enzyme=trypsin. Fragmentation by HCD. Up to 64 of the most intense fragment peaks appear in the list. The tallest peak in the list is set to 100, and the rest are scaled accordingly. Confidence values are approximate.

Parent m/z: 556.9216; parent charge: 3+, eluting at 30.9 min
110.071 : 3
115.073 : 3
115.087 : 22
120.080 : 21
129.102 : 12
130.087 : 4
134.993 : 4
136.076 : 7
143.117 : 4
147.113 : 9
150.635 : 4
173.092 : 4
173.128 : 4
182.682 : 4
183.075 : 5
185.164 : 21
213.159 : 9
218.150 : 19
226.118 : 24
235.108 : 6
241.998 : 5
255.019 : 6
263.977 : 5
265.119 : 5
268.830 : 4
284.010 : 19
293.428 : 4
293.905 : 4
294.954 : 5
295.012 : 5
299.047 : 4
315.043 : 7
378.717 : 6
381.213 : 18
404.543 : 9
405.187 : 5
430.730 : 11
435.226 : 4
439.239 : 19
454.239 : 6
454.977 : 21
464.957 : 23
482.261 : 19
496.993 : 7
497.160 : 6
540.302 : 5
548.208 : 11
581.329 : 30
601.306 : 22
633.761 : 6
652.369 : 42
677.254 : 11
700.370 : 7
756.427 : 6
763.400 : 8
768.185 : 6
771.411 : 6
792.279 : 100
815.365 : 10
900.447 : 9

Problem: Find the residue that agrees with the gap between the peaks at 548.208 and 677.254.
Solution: The distance between the peaks is 129.046, which fits the residue mass of glutamate (E), 129.043.

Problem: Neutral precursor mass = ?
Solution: By the relation M = (m/z − 1.00728) × 3, M is 1667.743 Da.

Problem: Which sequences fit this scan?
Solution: [-17.0265]-QSPHDEDPQAVTYAK
Estimated confidence: 0.99

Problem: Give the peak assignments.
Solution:
147.113: y1
218.150: y2
381.213: y3
482.261: y4
581.329: y5
652.369: y6
439.239: y8^2
548.208: b5
677.254: b6
792.279: b7
129.102: y1-H2O
130.087: y1-NH3
763.400: y7-NH3
430.730: y8-NH3^2
226.118: PQ internal
235.108: YA internal
265.119: TY internal
435.226: AVTY internal
497.160: HDED internal
110.071: imm H
136.076: imm Y